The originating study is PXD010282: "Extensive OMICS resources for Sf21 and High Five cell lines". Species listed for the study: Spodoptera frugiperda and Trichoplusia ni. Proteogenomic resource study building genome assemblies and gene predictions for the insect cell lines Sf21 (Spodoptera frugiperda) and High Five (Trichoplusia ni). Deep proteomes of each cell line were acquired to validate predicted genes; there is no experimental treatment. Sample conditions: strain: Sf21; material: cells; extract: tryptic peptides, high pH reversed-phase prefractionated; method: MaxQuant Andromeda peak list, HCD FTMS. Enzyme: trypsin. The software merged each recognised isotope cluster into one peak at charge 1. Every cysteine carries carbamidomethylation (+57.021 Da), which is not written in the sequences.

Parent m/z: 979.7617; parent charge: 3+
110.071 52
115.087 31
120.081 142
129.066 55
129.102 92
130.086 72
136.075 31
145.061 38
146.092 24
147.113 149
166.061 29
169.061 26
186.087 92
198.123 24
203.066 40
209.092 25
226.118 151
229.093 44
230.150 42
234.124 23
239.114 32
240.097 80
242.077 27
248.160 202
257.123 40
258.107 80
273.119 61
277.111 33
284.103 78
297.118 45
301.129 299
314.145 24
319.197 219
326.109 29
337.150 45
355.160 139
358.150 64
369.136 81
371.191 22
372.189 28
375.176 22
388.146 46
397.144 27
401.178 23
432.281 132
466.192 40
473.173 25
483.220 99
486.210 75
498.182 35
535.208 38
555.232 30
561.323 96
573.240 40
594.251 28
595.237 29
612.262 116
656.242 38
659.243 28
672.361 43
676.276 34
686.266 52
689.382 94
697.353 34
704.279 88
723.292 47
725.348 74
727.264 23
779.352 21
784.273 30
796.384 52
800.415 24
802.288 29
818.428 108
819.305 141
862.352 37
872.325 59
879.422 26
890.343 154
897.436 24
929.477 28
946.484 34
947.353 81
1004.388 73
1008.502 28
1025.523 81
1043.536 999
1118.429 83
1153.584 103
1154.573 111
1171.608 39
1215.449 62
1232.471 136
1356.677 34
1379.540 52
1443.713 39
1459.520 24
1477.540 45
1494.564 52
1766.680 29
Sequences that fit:
1. YHGQSMDAGGNNFDSGQQPQEQELATK (prob. 99%)
PTMs: none
Error: +0.0 ppm
Cleavages seen: 23 of 26
Order not fixed by the main ion series: Y1-H2, G16-Q17
Peak annotations:
ion	m/z
H immonium	110.071
F immonium	120.081
int(AG)	129.066
y(1)-H2O	129.102
y(1)-NH3	130.086
Y immonium	136.075
int(SG)	145.061
y(1)	147.113
int(GQ)	186.087
int(QP-CO)	198.123
int(DS)	203.066
int(QP)	226.118
int(NN)	229.093
y(2)-H2O	230.150
int(QE-H2O)	240.097
y(2)	248.160
int(QQ)	257.123
int(QE)	258.107
int(GQS)	273.119
b(2)	301.129
int(GQQ)	314.145
y(3)	319.197
int(PQE-H2O)	337.150
int(PQE)	355.160
b(3)	358.150
int(QEL)	371.191
int(DSGQ)	388.146
int(SGQQ)	401.178
y(4)	432.281
int(QPQE)	483.220
b(4)	486.210
b(5)-H2O	555.232
y(5)	561.323
b(5)	573.240
int(PQEQE)	612.262
y(6)-NH3	672.361
b(6)-H2O	686.266
y(6)	689.382
b(6)	704.279
int(PQEQEL)	725.348
y(7)-H2O	800.415
b(7)-NH3	802.288
y(7)	818.428
b(7)	819.305
a(8)	862.352
b(8)	890.343
y(8)	946.484
b(10)	1004.388
y(9)-H2O	1025.523
y(9)	1043.536
b(11)	1118.429
y(10)-H2O	1153.584
y(10)-NH3	1154.573
b(12)-NH3	1215.449
b(12)	1232.471
y(12)	1356.677
b(13)	1379.540
y(13)	1443.713
b(14)-NH3	1477.540
b(14)	1494.564
b(17)	1766.680